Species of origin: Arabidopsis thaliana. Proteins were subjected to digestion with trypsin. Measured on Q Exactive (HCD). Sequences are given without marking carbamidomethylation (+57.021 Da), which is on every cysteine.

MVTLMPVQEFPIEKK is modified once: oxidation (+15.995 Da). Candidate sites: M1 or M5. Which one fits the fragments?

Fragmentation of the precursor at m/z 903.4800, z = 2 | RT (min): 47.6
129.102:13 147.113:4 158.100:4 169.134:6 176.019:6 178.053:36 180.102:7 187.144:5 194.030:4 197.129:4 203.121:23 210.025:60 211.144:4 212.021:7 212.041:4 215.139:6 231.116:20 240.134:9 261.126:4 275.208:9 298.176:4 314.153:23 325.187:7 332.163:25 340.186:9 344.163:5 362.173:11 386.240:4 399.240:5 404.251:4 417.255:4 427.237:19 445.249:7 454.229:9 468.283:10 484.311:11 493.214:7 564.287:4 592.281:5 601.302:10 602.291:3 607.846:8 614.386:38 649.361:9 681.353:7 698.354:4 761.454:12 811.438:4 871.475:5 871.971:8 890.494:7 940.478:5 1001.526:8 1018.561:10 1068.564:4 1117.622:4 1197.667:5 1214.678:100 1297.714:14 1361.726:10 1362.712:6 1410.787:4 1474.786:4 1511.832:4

Result: site M5, MVTLM[+15.9949]PVQEFPIEKK. Ion(s) b2 at 231.116, b3 at 332.163 and y11 at 1361.726: match for M5, no match for M1.

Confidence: very high
Interpreted peaks: y10 (1214.678); y5 (614.386); b3 (332.163); a2 (203.121); b3-H2O (314.153); b2 (231.116); b4-H2O (427.237); y11-CH4SO (1297.714); y1-H2O (129.102); y6 (761.454); TLM[+15.9949] internal (362.173); y8 (1018.561); PIEK internal (468.283); PVQEF internal (601.302); y11 (1361.726); y2 (275.208); PIE internal (340.186); PVQE internal (454.229); y11-CH4SO++ (649.361); precursor-CH4SO++ isotope (871.971); y8-NH3 (1001.526); y10++ (607.846); y7 (890.494); b4 (445.249); y11++ (681.353); PVQ internal (325.187); PV-CO internal (169.134); TL internal (215.139); b5 (592.281); TL-CO internal (187.144); precursor-CH4SO++ (871.475); M[+15.9949]PV internal (344.163); PVQEFP internal (698.354); y9 (1117.622); y3 (404.251); y1 (147.113); LM[+15.9949] internal (261.126); a5 (564.287); y3-H2O (386.240); a4 (417.255); PV internal (197.129); y12 (1474.786); PI internal (211.144)